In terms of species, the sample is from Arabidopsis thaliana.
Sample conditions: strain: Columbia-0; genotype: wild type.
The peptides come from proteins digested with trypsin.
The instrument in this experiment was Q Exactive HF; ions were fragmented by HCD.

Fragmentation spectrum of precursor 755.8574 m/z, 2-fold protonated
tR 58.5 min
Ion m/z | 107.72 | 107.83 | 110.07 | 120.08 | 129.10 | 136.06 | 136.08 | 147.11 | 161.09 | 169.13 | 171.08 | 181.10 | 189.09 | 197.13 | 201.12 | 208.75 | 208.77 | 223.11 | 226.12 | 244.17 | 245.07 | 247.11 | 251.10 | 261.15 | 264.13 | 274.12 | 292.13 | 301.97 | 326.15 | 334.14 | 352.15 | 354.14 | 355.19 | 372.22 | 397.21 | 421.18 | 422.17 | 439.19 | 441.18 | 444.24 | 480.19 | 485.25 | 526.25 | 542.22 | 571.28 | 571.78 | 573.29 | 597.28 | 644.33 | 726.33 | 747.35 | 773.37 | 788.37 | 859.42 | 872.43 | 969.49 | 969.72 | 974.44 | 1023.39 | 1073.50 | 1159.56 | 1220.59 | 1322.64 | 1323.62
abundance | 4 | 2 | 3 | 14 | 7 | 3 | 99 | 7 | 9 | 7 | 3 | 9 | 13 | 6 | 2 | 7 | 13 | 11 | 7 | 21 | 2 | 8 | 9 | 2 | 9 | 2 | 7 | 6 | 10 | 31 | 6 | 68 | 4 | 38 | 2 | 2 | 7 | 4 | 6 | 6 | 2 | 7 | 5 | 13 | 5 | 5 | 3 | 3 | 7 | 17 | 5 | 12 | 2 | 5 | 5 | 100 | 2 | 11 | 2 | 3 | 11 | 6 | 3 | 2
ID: TSYW[Trp->Kynurenin]PVEAEAEPK
How sure: 90%
Modifications: oxidation to kynurenine on W4 | Chemical formula: C68H99N15O24 | Error: +1.0 ppm | Backbone bonds with an ion: 10 of 12 | Neutral mass: 1509.700 Da
Explained peaks:
969.49	y9
136.08	immonium Y
354.14	YW[Trp->Kynurenin] internal
334.14	b3-H2O
244.17	y2
542.22	b4
189.09	b2
773.37	y7
223.11	SY-CO internal
1159.56	y10
326.15	YW[Trp->Kynurenin]-CO internal
251.10	SY internal
161.09	a2
644.33	y6
129.10	y1-H2O
485.25	y9²⁺
169.13	PV-CO internal
147.11	y1
352.15	b3
441.18	SYW[Trp->Kynurenin] internal
444.24	y4
197.13	PV internal
571.78	y10-NH3²⁺
571.28	y10-H2O²⁺
747.35	prec-NH3²⁺
872.43	y8
526.25	PVEAE internal
355.19	y3-H2O
573.29	y5
597.28	PVEAEA internal
171.08	b2-H2O
1322.64	y11
397.21	PVEA internal